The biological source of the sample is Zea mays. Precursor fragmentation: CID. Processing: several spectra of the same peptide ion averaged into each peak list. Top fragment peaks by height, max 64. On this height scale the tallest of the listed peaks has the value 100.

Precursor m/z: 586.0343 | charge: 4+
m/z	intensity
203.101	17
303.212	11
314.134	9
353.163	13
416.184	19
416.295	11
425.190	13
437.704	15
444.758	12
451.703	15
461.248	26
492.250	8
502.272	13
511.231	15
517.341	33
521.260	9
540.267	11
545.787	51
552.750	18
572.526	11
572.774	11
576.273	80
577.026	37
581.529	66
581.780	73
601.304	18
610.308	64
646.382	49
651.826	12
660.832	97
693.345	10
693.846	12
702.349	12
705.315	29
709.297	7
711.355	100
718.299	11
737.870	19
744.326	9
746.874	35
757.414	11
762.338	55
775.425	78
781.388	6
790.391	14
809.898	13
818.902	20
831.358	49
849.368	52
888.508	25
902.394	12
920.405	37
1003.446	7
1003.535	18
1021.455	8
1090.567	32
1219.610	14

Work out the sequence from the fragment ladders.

Precursor (4+) at m/z 586.0343: neutral mass 2340.108 Da.

The y-ion series, read from the C-terminus, with a start of 19.018 (water plus a proton):
y2 303.212: +284.194 = possibly K + R
y3 416.295: +113.083 = L/I
y4 517.341: +101.046 = T
y5 646.382: +129.041 = E
y6 775.425: +129.043 = E
y7 888.508: +113.083 = L/I
y8 1003.535: +115.027 = D
y9 1090.567: +87.032 = S
y10 1219.610: +129.043 = E
Subtracting the last y ion from MH+: 1121.51 = a gap, not read here

The b-ion series, read from the N-terminus, with a start of 1.007 (one proton):
b? 461.248: +460.241 = a gap, not read here
b? 576.273: +115.025 = D
b? 705.315: +129.042 = E
b? 762.338: +57.023 = G
b? 849.368: +87.030 = S
b? 920.405: +71.037 = A
b? 1021.455: +101.050 = T

From b 1021.455, y 1219.610 and the neutral mass: 101.06 = T

Sequence with mass gaps: [gap 460.241]DEGSATTESDLEETL[gap 284.194]. I and L are not distinguished.

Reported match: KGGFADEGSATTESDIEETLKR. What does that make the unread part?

- KGGFA: calculated 460.243, observed 460.241
- KR: calculated 284.196, observed 284.194
Calculated mass 2340.108 Da; observed 2340.108 Da.

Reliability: very strong
Peak labels:
* 203.101 = internal TT
* 303.212 = y2
* 353.163 = b7^2
* 416.184 = b9-H2O^2
* 416.295 = y3
* 425.190 = b9^2
* 444.758 = y7^2
* 451.703 = b10-H2O^2
* 461.248 = b5
* 502.272 = y8^2
* 511.231 = b11^2
* 517.341 = y4
* 545.787 = y9^2
* 552.750 = b12-H2O^2
* 576.273 = b6
* 581.529 = parent-H2O^4
* 581.780 = parent-NH3^4
* 601.304 = y10-H2O^2
* 610.308 = y10^2
* 646.382 = y5
* 651.826 = y11-H2O^2
* 660.832 = y11^2
* 702.349 = y12-H2O^2
* 705.315 = b7
* 711.355 = y12^2
* 718.299 = b15-H2O^2
* 737.870 = y13-H2O^2
* 744.326 = b8-H2O
* 746.874 = y13^2
* 757.414 = y6-H2O
* 762.338 = b8
* 775.425 = y6
* 781.388 = y14-H2O^2
* 790.391 = y14^2
* 809.898 = y15-H2O^2
* 818.902 = y15^2
* 831.358 = b9-H2O
* 849.368 = b9
* 888.508 = y7
* 902.394 = b10-H2O
* 920.405 = b10
* 1003.446 = b11-H2O
* 1003.535 = y8
* 1021.455 = b11
* 1090.567 = y9
* 1219.610 = y10